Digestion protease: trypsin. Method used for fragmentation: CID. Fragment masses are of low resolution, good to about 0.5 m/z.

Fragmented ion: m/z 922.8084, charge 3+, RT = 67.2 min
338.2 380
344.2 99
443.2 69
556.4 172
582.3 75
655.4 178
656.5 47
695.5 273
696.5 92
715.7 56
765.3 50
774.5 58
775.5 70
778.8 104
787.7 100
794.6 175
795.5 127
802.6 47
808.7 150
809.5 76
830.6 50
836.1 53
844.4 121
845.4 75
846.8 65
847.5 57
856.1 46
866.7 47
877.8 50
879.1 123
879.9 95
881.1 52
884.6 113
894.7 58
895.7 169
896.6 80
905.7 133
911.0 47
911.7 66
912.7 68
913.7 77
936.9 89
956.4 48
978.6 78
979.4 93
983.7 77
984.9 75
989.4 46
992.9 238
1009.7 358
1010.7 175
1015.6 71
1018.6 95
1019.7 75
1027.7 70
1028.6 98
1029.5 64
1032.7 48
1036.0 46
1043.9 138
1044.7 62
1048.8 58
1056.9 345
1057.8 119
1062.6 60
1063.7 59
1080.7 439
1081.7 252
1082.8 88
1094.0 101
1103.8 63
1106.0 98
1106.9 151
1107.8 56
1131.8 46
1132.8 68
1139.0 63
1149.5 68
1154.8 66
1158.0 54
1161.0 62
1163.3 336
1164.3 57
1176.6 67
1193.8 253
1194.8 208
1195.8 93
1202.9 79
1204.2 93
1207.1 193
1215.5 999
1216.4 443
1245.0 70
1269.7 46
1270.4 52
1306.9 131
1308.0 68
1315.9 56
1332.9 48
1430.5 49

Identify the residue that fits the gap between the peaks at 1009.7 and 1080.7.
The difference is 71.0, which corresponds to alanine (A), residue mass 71.0.

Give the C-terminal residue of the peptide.
R, that is, arginine.

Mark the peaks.
338.2: y_2; 344.2: b_3; 443.2: b_4; 556.4: b_5; 582.3: y_4; 655.4: b_6; 656.5: b_6 M+1; 695.5: y_5; 696.5: y_5 M+1; 778.8: b_13-H2O^2; 787.7: b_13^2; 794.6: y_6; 808.7: y_20^3; 844.4: b_14^2; 884.6: a_8 or y_22^3; 894.7: b_8-H2O; 895.7: y_7 or b_8-NH3; 912.7: b_8; 936.9: b_16^2; 992.9: y_16^2; 1009.7: y_8; 1010.7: y_8 M+1; 1043.9: b_9; 1044.7: b_9 M+1; 1056.9: y_17^2; 1080.7: y_9; 1081.7: y_9 M+1; 1106.0: y_18^2; 1193.8: y_10; 1194.8: y_10 M+1; 1215.5: b_21^2; 1269.7: y_21^2; 1306.9: y_11; 1308.0: y_11 M+1; 1332.9: b_11

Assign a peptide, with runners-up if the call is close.
DLDVLVKEMC(cam)EKLLANTVIEDYR, 0.99

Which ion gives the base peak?
The peak at m/z 1215.5 is the ion b_21^2, which here means the first 21 residues (DLDVLVKEMCEKLLANTVIED), charge 2+.

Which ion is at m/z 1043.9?
m/z 1043.9 corresponds to b_9, i.e. the first 9 residues (DLDVLVKEM), charge 1+.

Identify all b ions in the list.
b3, b4, b5, b6, b8, b9, b11, b13, b14, b16 and b21.